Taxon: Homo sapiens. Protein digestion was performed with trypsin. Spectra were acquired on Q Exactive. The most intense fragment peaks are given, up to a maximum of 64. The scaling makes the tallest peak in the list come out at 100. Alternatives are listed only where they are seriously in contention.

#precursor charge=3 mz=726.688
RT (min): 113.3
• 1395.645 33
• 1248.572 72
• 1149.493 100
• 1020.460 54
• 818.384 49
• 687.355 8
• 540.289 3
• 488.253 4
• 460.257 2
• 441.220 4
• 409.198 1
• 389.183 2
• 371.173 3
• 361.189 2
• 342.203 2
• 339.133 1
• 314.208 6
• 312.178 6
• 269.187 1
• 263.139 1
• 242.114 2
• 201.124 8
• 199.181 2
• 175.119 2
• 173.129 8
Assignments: a2 (173.13); y1 (175.12); b2 (201.12); int PGS (242.11); y2 (312.18); b3 (314.21); int LLD (342.20); int PGSF (389.18); y3 (441.22); int PGSFV (488.25); y4 (540.29); y5 (687.36); y8 (1020.46); y9 (1149.49); y10 (1248.57); y11 (1395.65)
First choice: SLLLDPGSFVESDMFVEHR
Match confidence: 0.99
Competing matches: none
Modified residues: none | Formula: C97H148N24O31S | Explained intensity: 84% | Cleavages seen: 11 of 18 | From protein: Propionyl-CoA carboxylase beta chain, mitochondrial (PCCB, P05166) | Location: 71-89 | Protein's organism: Homo sapiens | Precursor neutral mass: 2177.042 Da | Cleavage: one end was not made by the enzyme | Residues the ladder does not order: S1-L2, L4-S8, S12-M14